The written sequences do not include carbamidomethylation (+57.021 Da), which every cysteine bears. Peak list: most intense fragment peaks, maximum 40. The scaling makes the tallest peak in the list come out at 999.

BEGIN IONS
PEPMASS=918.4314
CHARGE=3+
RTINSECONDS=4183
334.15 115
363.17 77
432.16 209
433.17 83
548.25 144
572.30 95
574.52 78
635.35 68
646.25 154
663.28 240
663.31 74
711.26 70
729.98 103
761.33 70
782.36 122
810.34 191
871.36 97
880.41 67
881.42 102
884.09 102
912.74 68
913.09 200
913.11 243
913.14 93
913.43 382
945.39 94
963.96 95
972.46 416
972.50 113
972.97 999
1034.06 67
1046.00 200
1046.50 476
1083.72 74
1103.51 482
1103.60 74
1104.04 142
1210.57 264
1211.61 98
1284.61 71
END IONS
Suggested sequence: WFDVDFPSPGPHGGDFETYSNILR (uncertain, 60%)
Neutral mass: 2752.272 Da
Fragment annotation: 880.41 y16 2+ | 972.46 y18 2+ | 1046.00 y19 2+ | 1103.51 y20 2+ | 1210.57 y22 2+ | 334.15 b2 | 548.25 b4 | 663.28 b5 | 810.34 b6 | 963.96 y18-NH3 2+ | 912.74 precursor-NH3 3+ | 1046.50 y19 2+ 13C

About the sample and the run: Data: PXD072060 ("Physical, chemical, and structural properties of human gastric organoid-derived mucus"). The study covers Homo sapiens and Sus scrofa domesticus. The digesting enzyme was trypsin. The instrument used was Bruker Daltonics timsTOF series.